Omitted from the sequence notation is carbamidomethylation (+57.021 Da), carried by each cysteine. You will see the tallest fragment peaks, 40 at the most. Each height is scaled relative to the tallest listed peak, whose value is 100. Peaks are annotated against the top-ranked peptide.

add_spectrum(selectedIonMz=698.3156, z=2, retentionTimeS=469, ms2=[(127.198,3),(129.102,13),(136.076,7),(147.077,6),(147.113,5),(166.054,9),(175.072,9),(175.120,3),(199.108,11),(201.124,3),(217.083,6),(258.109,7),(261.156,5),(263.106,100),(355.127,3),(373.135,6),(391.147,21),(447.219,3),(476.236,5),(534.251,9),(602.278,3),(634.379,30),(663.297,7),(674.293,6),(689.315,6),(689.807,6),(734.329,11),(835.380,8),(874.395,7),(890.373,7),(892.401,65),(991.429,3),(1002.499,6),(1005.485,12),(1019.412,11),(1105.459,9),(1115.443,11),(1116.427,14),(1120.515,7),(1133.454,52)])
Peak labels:
mz,ion
147.11,y1 +K
261.16,y3 +GG
447.22,y5 +GE
534.25,y6 +S
663.30,y7 +E
734.33,y8 +A
835.38,y9 +T
892.40,y10 +G
1005.49,y11 +I
1120.52,y12 +D
175.07,b2 +SS
391.15,b4 +TD
129.10,y1-18
874.40,y10-18
602.28,y13-18^2
258.11,b3-18
373.14,b4-18
147.08,a2
689.32,prec-18^2
689.81,prec-17^2
Candidate: SSTDIGTAESGEGGK (prob. 99%)
Theoretical neutral mass: 1394.6161 Da | Precursor mass error: +0.4 ppm | Matched intensity: 42% | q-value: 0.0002 | Measured neutral mass: 1394.617 Da

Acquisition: The proteins had been digested by trypsin. Dissociation method: HCD.